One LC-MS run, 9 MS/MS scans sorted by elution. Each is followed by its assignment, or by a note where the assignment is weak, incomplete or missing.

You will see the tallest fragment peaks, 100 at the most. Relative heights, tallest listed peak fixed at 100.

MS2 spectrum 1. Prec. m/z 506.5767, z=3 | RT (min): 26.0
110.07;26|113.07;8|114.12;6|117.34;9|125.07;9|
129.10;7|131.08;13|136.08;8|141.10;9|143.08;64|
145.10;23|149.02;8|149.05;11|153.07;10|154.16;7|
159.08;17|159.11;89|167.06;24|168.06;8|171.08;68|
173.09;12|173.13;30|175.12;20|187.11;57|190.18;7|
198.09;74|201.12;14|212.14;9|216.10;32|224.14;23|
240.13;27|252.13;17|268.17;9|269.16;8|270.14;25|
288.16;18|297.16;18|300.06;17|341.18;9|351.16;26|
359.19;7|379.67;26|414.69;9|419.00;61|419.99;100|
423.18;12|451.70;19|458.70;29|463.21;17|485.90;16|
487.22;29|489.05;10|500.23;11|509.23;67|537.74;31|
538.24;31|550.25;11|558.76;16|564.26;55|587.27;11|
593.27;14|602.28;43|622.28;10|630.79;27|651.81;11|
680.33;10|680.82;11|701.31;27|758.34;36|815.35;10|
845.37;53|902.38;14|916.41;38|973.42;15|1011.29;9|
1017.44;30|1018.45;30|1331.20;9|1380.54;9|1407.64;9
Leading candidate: unassigned

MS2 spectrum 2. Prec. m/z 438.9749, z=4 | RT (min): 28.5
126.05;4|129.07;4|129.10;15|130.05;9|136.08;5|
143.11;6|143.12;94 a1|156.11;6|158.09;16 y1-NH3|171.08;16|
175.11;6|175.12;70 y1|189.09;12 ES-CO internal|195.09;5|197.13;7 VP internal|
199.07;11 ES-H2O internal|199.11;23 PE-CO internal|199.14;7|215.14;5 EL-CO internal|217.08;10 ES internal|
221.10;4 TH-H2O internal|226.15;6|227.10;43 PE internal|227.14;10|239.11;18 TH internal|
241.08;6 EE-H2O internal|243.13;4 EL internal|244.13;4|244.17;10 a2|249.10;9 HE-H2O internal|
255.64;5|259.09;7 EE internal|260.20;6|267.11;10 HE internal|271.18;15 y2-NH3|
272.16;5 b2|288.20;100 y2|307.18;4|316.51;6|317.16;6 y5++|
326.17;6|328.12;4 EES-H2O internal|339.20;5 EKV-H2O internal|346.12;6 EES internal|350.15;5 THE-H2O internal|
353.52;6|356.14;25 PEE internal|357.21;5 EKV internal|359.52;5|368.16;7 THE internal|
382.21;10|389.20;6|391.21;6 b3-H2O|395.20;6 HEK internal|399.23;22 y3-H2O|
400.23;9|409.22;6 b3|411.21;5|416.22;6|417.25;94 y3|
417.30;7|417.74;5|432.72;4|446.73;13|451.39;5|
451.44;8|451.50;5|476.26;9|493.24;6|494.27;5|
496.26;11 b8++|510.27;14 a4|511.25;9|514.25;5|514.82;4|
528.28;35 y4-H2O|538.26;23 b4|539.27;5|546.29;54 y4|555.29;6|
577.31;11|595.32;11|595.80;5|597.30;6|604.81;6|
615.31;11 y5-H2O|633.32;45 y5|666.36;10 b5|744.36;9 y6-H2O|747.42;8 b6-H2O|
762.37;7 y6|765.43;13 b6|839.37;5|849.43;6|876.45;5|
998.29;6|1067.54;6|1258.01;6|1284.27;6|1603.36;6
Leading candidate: [Carbamidomethyl]-ITHEKVPEESEELR [low, 60%]; alternatively ITH[Carbamidomethyl]EKVPEESEELR [very low, 15%]; alternatively another sequence or form [very low, 25%]
The peaks do not settle the modification site.

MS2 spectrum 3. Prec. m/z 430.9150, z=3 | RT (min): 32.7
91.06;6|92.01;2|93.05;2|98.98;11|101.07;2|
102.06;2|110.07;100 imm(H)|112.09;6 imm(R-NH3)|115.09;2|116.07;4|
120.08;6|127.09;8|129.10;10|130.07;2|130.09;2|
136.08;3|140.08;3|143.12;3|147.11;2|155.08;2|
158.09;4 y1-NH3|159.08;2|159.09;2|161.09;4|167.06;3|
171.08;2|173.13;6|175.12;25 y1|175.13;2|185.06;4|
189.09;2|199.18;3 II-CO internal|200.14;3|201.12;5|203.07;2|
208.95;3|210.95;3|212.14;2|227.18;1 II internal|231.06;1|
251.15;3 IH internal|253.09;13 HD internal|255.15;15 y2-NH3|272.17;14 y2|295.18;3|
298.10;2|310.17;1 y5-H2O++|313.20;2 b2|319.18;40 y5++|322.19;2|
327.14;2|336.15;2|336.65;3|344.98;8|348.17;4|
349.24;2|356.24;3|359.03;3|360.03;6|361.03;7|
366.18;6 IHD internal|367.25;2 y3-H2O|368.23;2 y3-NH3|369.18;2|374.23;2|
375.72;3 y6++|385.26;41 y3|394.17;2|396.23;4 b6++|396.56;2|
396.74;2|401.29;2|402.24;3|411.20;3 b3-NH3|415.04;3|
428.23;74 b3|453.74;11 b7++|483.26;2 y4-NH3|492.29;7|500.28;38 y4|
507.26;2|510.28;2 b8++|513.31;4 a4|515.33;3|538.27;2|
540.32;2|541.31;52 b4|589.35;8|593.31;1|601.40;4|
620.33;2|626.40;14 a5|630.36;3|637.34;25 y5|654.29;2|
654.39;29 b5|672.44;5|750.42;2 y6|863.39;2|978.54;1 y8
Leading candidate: [Carbamidomethyl]-RVDIIHDLPR [moderate, 70%]; alternatively another sequence or form [very low, 30%]

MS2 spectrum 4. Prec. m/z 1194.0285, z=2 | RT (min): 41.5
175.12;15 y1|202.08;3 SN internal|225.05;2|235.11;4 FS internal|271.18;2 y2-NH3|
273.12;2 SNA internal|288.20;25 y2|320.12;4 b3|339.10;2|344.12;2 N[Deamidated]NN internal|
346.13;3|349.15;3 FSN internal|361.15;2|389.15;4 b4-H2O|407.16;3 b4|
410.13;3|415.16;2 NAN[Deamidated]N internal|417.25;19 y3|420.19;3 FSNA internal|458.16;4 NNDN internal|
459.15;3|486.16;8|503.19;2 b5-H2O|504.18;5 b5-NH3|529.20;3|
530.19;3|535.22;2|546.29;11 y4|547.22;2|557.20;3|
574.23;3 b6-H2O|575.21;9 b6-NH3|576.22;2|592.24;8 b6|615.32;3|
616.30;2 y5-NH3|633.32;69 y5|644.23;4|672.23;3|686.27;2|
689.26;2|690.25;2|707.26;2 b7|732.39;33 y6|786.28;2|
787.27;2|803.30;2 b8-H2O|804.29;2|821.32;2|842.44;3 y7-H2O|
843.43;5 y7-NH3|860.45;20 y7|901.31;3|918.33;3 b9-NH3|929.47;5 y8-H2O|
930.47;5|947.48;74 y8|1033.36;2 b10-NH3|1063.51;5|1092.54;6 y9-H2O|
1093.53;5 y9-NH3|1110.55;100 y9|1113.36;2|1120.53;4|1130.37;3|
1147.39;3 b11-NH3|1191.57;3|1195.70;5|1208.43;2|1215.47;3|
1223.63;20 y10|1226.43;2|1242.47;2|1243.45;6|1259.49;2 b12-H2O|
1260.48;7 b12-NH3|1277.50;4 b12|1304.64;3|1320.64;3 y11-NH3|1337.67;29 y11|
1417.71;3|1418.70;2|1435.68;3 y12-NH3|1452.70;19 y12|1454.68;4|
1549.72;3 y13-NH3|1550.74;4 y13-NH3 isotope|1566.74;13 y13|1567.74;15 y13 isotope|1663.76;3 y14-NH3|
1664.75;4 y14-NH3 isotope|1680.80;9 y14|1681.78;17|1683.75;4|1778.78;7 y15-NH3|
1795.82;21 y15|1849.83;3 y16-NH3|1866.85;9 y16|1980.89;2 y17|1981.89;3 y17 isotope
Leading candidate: GDFSNAN[Deamidated]NNDNIYSQVSEELR [moderate, 65%]; alternatively GDFSNANN[Deamidated]NDNIYSQVSEELR [very low, 30%]
The peaks do not settle the modification site.

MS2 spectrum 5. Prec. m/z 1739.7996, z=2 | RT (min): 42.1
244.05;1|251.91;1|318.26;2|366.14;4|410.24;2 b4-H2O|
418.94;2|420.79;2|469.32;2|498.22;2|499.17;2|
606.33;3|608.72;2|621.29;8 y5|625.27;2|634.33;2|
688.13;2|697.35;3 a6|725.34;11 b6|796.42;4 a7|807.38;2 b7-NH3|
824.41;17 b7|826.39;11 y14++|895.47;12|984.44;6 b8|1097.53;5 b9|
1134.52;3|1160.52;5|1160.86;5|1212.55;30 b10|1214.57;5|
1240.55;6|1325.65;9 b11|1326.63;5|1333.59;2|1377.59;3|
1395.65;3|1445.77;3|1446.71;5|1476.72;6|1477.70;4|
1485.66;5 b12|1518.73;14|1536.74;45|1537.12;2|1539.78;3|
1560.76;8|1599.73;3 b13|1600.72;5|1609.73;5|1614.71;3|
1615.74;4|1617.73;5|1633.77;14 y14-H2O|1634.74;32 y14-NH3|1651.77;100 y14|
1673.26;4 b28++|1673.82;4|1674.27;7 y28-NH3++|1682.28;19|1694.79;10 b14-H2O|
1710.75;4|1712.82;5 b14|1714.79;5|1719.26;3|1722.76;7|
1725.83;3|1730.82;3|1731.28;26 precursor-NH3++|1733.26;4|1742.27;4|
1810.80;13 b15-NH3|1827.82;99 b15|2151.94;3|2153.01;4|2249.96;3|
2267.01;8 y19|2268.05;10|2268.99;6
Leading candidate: NVLTC[Carbamidomethyl]HVC[Carbamidomethyl]LDIC[Carbamidomethyl]NIDPSC[Carbamidomethyl]SLGSWRPSFRD [high, 90%]
Error: +4.6 ppm | Share of listed intensity explained: 61% | Order not shown by the fragments: N1-H6, P16-R24, P25-R28

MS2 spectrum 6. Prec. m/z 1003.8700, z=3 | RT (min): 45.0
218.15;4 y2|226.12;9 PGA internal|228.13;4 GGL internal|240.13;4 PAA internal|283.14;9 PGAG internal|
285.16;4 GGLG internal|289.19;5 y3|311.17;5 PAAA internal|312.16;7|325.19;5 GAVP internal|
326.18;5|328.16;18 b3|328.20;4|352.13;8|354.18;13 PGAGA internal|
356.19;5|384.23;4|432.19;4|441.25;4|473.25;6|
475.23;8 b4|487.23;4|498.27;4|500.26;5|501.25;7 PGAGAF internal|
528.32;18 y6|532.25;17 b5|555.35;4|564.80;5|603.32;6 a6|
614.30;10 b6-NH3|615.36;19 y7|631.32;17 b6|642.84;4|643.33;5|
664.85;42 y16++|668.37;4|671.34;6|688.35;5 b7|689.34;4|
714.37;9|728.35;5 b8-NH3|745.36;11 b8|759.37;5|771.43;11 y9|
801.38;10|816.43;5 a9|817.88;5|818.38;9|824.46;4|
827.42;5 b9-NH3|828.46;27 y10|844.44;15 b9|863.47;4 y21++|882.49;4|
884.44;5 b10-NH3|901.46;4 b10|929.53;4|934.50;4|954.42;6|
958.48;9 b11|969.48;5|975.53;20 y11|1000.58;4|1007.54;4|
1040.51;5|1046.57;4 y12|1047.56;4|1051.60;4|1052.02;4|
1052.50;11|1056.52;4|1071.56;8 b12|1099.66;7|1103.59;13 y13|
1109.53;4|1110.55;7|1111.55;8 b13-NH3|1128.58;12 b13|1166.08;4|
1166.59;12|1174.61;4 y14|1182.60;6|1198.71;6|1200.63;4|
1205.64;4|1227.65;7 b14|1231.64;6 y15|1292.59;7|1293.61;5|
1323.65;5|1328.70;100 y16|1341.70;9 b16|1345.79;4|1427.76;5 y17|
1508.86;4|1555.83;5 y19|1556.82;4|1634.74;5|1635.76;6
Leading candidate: [Carbamidomethyl]-AAQFGVGGVGGLGVGGLGAVPGAGAFGGVSPAAAAK [moderate, 70%]; alternatively another sequence or form [very low, 30%]

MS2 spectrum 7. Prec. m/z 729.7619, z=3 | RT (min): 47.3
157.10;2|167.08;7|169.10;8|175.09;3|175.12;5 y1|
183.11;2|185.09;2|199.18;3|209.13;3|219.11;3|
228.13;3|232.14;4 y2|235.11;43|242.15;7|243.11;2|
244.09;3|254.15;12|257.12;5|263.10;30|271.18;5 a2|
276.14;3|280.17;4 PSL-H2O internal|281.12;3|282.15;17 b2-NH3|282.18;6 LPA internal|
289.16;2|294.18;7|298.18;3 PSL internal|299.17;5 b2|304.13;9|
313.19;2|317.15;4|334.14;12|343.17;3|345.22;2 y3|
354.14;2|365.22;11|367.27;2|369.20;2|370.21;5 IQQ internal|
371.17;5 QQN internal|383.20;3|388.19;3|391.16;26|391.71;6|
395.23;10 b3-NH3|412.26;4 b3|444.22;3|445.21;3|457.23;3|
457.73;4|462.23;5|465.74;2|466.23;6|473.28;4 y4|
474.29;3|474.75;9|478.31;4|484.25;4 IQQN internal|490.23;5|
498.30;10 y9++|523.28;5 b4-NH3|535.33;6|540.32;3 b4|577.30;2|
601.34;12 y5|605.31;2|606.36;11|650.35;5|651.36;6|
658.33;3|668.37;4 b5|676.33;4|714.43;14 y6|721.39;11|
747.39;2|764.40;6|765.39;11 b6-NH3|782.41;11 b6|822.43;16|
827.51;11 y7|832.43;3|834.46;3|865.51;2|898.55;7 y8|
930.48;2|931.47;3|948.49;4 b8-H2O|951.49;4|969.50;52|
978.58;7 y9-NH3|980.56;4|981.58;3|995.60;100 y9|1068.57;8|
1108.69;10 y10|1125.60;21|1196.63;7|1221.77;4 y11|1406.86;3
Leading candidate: [Carbamidomethyl]-QIIQQNPSLLPALLQQIGR [moderate, 65%]; alternatively another sequence or form [very low, 35%]

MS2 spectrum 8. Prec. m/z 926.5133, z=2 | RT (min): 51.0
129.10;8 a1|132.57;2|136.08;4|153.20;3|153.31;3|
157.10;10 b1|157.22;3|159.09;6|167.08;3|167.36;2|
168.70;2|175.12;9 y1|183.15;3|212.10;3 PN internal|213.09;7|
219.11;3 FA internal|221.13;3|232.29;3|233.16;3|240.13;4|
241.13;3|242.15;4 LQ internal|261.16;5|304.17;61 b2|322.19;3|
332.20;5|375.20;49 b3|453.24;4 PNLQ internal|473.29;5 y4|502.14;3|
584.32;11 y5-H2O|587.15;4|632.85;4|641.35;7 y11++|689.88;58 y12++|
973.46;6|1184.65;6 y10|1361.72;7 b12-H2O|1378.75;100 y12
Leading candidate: [Carbamyl]-LFAVPPNLQLNEQGLR [high, 90%]
Error: +6.3 ppm | Share of listed intensity explained: 80% | Order not shown by the fragments: N7-E12, Q13-L15

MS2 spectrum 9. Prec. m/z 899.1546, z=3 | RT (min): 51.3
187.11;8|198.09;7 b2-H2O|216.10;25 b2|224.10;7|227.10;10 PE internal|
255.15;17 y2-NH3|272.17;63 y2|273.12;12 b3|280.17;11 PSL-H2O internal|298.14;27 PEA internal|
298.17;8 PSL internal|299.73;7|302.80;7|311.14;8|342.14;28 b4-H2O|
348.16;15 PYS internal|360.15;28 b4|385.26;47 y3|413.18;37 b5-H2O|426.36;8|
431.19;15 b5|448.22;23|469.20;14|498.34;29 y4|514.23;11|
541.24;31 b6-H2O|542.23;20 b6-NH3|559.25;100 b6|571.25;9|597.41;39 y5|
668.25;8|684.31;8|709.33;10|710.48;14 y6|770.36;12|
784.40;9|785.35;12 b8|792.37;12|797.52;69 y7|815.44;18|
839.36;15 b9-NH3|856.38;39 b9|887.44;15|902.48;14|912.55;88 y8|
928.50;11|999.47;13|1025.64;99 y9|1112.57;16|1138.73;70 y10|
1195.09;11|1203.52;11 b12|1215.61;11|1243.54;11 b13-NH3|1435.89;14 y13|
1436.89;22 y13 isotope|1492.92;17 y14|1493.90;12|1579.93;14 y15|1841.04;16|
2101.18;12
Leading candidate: [Carbamidomethyl]-TGGSAQPEAPYSGPSLLIDSLVLLPR [moderate, 75%]; alternatively another sequence or form [very low, 25%]

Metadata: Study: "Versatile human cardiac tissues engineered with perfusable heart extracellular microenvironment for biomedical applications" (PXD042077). The sample is from Sus scrofa domesticus. Decellularized porcine heart extracellular matrix (HEM) hydrogel, used as a scaffold for engineered human cardiac tissues, was profiled by bottom-up proteomics. The design tests reproducibility across production batches from one donor (A#1–A#3) and across different donor hearts (A, B, C). Sample details: material: decellularized heart extracellular matrix hydrogel. The protease here was trypsin. How were the spectra acquired? On Q Exactive HF, using HCD.